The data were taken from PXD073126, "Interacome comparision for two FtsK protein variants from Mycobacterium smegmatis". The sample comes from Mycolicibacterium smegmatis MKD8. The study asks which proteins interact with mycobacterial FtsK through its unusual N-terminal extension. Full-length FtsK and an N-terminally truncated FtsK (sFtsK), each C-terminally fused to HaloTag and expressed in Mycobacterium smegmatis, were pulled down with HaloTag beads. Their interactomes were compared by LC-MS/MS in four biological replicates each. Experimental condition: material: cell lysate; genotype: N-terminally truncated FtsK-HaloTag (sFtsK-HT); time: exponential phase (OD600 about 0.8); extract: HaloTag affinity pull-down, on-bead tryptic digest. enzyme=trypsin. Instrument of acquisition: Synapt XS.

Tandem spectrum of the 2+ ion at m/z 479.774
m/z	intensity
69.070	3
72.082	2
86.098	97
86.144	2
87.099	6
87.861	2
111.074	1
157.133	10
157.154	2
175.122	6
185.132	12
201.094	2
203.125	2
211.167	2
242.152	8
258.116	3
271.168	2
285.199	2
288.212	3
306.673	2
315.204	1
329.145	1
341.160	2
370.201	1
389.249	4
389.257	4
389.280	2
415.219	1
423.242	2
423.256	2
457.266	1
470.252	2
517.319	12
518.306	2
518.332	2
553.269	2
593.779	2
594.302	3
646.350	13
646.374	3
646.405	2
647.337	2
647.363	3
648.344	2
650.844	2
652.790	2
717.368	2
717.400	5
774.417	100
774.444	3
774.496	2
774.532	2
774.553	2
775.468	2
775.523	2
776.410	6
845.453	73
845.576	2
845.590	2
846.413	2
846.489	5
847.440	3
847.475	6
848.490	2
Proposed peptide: IAGAEQTLR (secure, 99%)
Modified residues: none
Theoretical neutral mass: 957.5243 Da
Share of listed intensity explained: 73%
Bond coverage: 7 of 8
Organism: Mycolicibacterium smegmatis
Observed mass: 957.533 Da
Marked peaks:
mz,ion
774.417,y7+
86.098,imm L/I
845.453,y8+
646.350,y5+
517.319,y4+
185.132,b2+
157.133,a2+
242.152,b3+
175.122,y1+
717.400,y6+
389.249,y3+
553.269,b6-NH3+